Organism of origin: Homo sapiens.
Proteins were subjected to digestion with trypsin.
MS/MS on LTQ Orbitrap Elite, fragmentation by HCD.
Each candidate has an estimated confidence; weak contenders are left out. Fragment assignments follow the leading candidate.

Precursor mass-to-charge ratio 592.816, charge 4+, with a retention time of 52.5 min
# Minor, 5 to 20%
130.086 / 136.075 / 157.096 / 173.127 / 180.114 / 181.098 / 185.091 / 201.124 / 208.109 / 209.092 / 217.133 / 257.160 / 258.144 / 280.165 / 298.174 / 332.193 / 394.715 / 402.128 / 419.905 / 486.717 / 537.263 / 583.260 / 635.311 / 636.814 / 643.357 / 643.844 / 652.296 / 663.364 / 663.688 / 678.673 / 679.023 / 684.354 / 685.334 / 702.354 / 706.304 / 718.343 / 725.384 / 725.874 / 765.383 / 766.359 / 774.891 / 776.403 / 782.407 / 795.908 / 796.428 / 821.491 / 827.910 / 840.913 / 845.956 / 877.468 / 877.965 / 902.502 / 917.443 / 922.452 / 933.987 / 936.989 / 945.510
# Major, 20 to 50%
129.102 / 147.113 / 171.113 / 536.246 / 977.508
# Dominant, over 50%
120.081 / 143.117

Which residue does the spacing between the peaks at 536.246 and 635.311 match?
Gap: 99.065 | Match: valine (V) | Residue mass: 99.068

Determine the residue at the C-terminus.
That is lysine (K).

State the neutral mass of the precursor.
A neutral mass of 2367.235 Da follows from (m/z − 1.00728) × 4.

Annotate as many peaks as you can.
imm(F) at 120.081, y1-H2O at 129.102, y1-NH3 at 130.086, a2 at 143.117, y1 at 147.113, VG internal at 157.096, b2 at 171.113, SI-CO internal at 173.127, PS internal at 185.091, SI internal at 201.124, y2-H2O at 257.160, y2-NH3 at 258.144, PSI-H2O internal at 280.165, PSI internal at 298.174, y3 at 332.193, y5 at 536.246, y6 at 635.311, y19+++ at 684.354, y7 at 766.359, y15++ at 827.910, y16++ at 877.468, y16++ isotope at 877.965, y9 at 922.452, y17++ at 933.987, b18-NH3++ at 936.989, b18++ at 945.510, y18++ at 977.508

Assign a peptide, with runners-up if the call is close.
AVFPSIVGRPRHQ[Deamidated]GVMVGM[Oxidation]GQK
Estimated confidence: fairly confident
Next best: nothing close

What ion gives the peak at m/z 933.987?
mz=933.987; ion=y17++; description=the last 17 residues (IVGRPRHQGVMVGMGQK), charge 2+

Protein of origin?
Actin, cytoplasmic 2 (ACTG1, P63261), residues 29 to 50; it is shared, with other genes numbering 5.

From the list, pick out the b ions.
b2 and b18.

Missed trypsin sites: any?
1 found, after R11.